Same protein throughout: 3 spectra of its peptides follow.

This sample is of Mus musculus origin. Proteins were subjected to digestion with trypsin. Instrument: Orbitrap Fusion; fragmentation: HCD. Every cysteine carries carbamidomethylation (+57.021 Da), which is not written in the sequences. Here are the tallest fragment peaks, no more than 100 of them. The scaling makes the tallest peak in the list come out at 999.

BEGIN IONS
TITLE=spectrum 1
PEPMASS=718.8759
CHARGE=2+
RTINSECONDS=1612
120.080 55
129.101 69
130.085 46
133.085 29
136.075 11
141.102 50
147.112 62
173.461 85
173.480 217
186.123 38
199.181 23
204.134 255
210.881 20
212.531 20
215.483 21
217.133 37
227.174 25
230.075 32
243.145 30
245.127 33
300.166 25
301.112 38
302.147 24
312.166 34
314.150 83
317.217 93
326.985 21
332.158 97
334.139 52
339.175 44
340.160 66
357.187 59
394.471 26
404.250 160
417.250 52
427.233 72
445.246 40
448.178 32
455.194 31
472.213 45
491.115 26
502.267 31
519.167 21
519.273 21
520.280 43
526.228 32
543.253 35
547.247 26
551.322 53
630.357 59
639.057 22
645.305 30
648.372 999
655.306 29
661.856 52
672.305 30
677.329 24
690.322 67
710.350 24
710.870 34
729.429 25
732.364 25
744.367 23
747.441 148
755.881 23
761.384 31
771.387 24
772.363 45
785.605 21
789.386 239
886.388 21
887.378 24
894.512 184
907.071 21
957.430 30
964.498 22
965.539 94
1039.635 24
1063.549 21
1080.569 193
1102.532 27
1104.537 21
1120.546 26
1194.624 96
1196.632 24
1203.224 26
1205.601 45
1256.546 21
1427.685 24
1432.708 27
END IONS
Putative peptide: K(gg)NDAFVPFSIGK
ID confidence: 90%
Peak labels: 120.08 [imm(F)]; 129.10 [y1-H2O]; 130.09 [y1-NH3]; 147.11 [y1]; 186.12 [y2-H2O]; 204.13 [y2]; 217.13 [int PF-CO]; 230.08 [int ND]; 245.13 [int PF]; 301.11 [int NDA]; 314.15 [int PFS-H2O]; 317.22 [y3]; 332.16 [int PFS]; 334.14 [int DAF]; 339.18 [b2-H2O]; 340.16 [b2-NH3]; 357.19 [b2]; 404.25 [y4]; 445.25 [int PFSI]; 448.18 [int NDAF]; 455.19 [b3-NH3]; 472.21 [b3]; 502.27 [int PFSIG]; 526.23 [b4-NH3]; 543.25 [b4]; 551.32 [y5]; 630.36 [y6-H2O]; 648.37 [y6]; 672.31 [b5-H2O]; 690.32 [b5]; 729.43 [y7-H2O]; 747.44 [y7]; 771.39 [b6-H2O]; 772.36 [b6-NH3]; 789.39 [b6]; 894.51 [y8]; 965.54 [y9]; 1063.55 [y10-NH3]; 1080.57 [y10]; 1102.53 [b9-H2O]; 1120.55 [b9]; 1194.62 [y11]

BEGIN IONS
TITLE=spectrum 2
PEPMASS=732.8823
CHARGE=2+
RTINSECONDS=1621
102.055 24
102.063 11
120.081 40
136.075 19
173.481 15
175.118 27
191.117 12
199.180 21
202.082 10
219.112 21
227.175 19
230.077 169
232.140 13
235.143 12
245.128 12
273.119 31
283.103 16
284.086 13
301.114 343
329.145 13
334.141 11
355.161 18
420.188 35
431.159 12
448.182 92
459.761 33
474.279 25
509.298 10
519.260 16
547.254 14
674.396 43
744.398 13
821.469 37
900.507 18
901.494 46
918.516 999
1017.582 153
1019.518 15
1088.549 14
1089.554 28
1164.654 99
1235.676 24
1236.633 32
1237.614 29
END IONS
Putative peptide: NDAFVPFSIGK(gg)R
ID confidence: 99%
Peak labels: 120.08 [imm(F)]; 175.12 [y1]; 191.12 [int AF-CO]; 202.08 [a2]; 219.11 [int AF]; 230.08 [b2]; 245.13 [int PF]; 273.12 [a3]; 283.10 [b3-H2O]; 284.09 [b3-NH3]; 301.11 [b3]; 334.14 [int DAF]; 420.19 [a4]; 431.16 [b4-NH3]; 448.18 [b4]; 459.76 [y7^2]; 474.28 [y3]; 509.30 [y8^2]; 519.26 [a5]; 547.25 [b5]; 674.40 [y5]; 744.40 [int PFSIGK(gg)]; 821.47 [y6]; 900.51 [y7-H2O]; 901.49 [y7-NH3]; 918.52 [y7]; 1017.58 [y8]; 1164.65 [y9]; 1235.68 [y10]

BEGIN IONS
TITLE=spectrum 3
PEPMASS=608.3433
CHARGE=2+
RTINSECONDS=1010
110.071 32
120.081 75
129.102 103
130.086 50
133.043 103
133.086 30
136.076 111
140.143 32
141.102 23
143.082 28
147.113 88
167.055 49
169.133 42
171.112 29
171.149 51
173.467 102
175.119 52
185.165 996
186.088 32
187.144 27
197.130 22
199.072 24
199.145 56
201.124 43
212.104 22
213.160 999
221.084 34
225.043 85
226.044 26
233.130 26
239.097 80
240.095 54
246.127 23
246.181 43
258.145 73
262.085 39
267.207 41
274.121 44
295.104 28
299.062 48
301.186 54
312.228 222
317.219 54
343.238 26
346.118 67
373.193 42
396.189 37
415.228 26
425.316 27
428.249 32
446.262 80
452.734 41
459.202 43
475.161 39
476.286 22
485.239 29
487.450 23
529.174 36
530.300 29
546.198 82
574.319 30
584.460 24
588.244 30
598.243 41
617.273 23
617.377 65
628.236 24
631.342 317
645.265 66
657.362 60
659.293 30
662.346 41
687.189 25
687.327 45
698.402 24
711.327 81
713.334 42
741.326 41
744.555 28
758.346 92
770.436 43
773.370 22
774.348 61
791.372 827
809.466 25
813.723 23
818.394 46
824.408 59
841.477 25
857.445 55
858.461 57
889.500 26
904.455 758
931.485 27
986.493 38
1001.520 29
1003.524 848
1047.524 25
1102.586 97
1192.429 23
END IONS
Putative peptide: IVVLCGQEAVK
ID confidence: 99%
Peak labels: 129.10 [y1-H2O]; 130.09 [y1-NH3]; 133.04 [imm(C(cam))]; 147.11 [y1]; 171.11 [int AV]; 171.15 [int VV-CO]; 185.17 [a2]; 186.09 [int GQ]; 199.15 [int VV]; 213.16 [b2]; 246.13 [int LC-CO]; 246.18 [y2]; 274.12 [int LC]; 312.23 [b3]; 317.22 [y3]; 346.12 [int CGQ]; 373.19 [int VLC]; 396.19 [y7^2]; 425.32 [b4]; 428.25 [y4-H2O]; 446.26 [y4]; 452.73 [y8^2]; 459.20 [int LCGQ]; 475.16 [int CGQE]; 574.32 [y5]; 631.34 [y6]; 774.35 [y7-NH3]; 791.37 [y7]; 904.46 [y8]; 986.49 [y9-NH3]; 1003.52 [y9]; 1102.59 [y10]

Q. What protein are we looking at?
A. Cytochrome P450 2A5 (Cyp2a5, P20852).

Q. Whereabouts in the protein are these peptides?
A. IVVLCGQEAVK (78-88), KNDAFVPFSIGK (425-436), NDAFVPFSIGKR (426-437).

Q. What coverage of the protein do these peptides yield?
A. 24 of its 494 residues (5%).